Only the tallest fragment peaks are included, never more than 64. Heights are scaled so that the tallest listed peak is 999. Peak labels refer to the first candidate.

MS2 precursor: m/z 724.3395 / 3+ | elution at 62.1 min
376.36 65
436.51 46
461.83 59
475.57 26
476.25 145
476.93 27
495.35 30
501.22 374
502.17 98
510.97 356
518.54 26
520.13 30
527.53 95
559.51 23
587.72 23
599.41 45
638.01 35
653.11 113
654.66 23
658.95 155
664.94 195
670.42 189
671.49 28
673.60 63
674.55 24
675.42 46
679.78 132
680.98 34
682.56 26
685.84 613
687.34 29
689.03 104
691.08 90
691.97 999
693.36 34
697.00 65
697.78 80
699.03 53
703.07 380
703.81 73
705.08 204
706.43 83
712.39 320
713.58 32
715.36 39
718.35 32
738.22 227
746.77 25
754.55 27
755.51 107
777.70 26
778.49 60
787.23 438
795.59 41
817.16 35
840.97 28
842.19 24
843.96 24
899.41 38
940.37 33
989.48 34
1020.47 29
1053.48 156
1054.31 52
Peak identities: y1 = 376.36, y4 = 755.51, y6 = 899.41, y8 = 1053.48, y8 2+ = 527.53, y10 2+ = 689.03, y12 2+ = 787.23, b5 = 795.59, b6 2+ = 476.25, y10-H2O 2+ = 679.78, b3-H3PO4 = 501.22, b7-H3PO4 = 1020.47, b7-H3PO4 2+ = 510.97, b8-H3PO4 2+ = 559.51, y12-H3PO4 2+ or y11 2+ = 738.22, parent-H3PO4 3+ = 691.97, b3-H3PO4 13C = 502.17, y8 13C = 1054.31
Ranked matches:
  [TMT6plex]-TST[Phospho]PVRS[Phospho]PGGSTM[Oxidation]MK[TMT6plex] [0.35]
  [TMT6plex]-TS[Phospho]TPVRS[Phospho]PGGSTM[Oxidation]MK[TMT6plex] [0.25]
  [TMT6plex]-TS[Phospho]TPVRS[Phospho]PGGSTMM[Oxidation]K[TMT6plex] [0.20]
  [TMT6plex]-T[Phospho]STPVRS[Phospho]PGGSTM[Oxidation]MK[TMT6plex] [0.15]
Same sequence; the site is what is uncertain.
Protein match: Paralemmin-1 (Palm, Q9Z0P4)
Residues: 151-165
Protein's organism: Mus musculus
Neutral mass: 2169.997 Da

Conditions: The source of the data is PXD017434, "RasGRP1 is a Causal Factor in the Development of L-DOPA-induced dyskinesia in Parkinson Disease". Sample organism: Mus musculus. Sample details: material: striatum; treatment: L-DOPA; extract: phosphopeptide enrichment (Fe-NTA). Proteins were cut into peptides with trypsin. Instrument: Orbitrap Fusion; fragmentation: CID. Fragment masses are of low resolution, good to about 0.5 m/z.